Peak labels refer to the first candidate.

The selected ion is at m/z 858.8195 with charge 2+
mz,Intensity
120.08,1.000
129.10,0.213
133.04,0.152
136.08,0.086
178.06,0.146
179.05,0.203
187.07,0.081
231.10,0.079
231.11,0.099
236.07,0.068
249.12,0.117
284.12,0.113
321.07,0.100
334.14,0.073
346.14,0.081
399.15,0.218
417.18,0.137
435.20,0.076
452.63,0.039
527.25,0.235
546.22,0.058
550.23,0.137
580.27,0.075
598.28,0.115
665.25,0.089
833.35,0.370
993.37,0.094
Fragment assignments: 179.05 = y1 +C[Carbamidomethyl] | 236.07 = y2 +G | 435.20 = y4 +KA | 550.23 = y5 +D | 665.25 = y6 +D | 833.35 = y8 +PA | 417.18 = y8^2+ | 993.37 = y9 +C[Carbamidomethyl] | 187.07 = b2 +AD | 334.14 = b3 +F | 546.22 = b5-H2O | 231.10 = TE internal | 231.11 = FT-H2O internal | 249.12 = FT internal | 284.12 = PAD internal | 321.07 = C[Carbamidomethyl]C[Carbamidomethyl] internal | 399.15 = PADD internal | 527.25 = PADDK internal | 598.28 = PADDKA internal | 120.08 = Imm-F | 133.04 = Imm-C(cam)
Matches:
1) ADFTEC[Carbamidomethyl]C[Carbamidomethyl]PADDKAGC[Carbamidomethyl] (99%)
Calculated monoisotopic mass: 1715.6226 Da
Intensity explained: 85%
Protein: Albumin (ALB, A0A3Q2I2E9)
Protein positions: 223-237
Protein's organism: Equus caballus
Observed mass: 1715.624 Da

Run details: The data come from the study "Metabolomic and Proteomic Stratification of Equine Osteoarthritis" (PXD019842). Sample organism: Equus caballus. Experimental condition: material: synovial fluid; extract: native (no depletion). Digestion of the proteins employed trypsin. Which instrument? Q Exactive.